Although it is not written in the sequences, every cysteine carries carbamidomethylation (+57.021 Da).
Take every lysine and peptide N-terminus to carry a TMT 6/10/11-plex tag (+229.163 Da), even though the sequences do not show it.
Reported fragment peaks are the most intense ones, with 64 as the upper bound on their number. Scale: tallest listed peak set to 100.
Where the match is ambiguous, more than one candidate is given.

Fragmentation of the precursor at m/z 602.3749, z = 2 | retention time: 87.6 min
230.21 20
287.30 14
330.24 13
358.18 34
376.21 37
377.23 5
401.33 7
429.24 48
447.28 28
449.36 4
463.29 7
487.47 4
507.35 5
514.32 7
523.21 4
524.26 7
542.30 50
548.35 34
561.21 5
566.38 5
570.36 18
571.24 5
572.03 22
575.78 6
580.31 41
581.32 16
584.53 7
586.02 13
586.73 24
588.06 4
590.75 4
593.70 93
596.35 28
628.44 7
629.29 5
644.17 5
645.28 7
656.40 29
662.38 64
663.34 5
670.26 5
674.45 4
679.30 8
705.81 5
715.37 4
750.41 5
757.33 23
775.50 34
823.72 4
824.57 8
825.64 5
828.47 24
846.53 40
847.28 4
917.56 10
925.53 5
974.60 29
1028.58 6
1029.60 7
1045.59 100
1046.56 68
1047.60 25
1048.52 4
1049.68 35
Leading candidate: GAAINTAK, 0.99
Mods: only the fixed ones | Chemical formula: C47[13C]8H96N12[15N]2O15 | Calculated mass: 1202.7389 Da | Mass error: -3.0 ppm | Share of listed intensity explained: 51% | Source protein: All-trans-retinol dehydrogenase [NAD(+)] ADH4 (Adh4, Q64563) | Precursor neutral mass: 1202.735 Da | Order taken from the database: none
What each peak is:
287.30,b1
330.24,a2
358.18,b2
376.21,y1
377.23,y1 iso1
401.33,a3
429.24,b3
447.28,y2
514.32,a4
524.26,b4-H2O
542.30,b4
548.35,y3
593.70,prec-H2O++
628.44,a5
645.28,y4-NH3
656.40,b5
662.38,y4
663.34,y4 iso1
757.33,b6
775.50,y5
828.47,b7
846.53,y6
917.56,y7

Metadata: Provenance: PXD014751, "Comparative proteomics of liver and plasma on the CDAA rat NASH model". Sample origin: Rattus norvegicus. Digestion of the proteins employed trypsin. MS2 spectra: CID, acquired on Orbitrap Fusion Lumos. MS2 resolution: low (0.5 m/z tolerance).